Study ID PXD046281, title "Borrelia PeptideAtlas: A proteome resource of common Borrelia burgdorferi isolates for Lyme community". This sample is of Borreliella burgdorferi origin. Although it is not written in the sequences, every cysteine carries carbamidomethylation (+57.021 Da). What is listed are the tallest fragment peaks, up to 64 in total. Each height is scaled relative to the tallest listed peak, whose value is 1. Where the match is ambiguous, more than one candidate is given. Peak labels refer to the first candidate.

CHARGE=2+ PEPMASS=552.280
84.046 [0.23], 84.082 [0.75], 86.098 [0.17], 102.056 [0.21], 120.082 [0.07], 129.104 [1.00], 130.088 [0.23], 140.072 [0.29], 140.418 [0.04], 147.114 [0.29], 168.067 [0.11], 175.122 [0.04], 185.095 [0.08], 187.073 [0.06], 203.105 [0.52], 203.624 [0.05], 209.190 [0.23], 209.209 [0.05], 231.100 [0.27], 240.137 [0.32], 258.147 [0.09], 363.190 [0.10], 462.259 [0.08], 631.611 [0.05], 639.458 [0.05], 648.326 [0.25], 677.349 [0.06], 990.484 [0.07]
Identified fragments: -
Top candidate: unassigned